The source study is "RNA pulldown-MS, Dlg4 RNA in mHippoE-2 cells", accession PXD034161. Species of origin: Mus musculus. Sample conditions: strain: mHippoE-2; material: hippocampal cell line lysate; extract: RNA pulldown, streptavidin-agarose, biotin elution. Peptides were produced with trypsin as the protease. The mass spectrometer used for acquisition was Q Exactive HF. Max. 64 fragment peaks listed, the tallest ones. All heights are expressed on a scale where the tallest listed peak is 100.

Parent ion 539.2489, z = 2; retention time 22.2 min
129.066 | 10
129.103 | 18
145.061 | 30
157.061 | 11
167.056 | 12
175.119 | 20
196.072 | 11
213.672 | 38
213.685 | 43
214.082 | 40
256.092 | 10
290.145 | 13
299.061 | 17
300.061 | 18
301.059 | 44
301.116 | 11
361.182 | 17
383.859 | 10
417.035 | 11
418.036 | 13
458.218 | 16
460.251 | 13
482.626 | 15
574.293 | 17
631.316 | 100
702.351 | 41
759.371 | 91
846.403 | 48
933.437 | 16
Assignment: GSSSGAGNVADR 0.99
PTMs: none
Precursor mass error: -1.3 ppm
Share of listed intensity explained: 64%
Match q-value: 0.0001
Taxon: Mus musculus
Observed mass: 1076.483 Da
Peak annotations:
- y6, 631.32
- y8, 759.37
- y9, 846.40
- y7, 702.35
- b3-H2O, 214.08
- b2, 145.06
- y1, 175.12
- y5, 574.29
- y3, 361.18
- y10, 933.44
- y10-H2O++, 458.22
- y2, 290.15
- y4, 460.25
- b4-H2O, 301.12
- GA internal, 129.07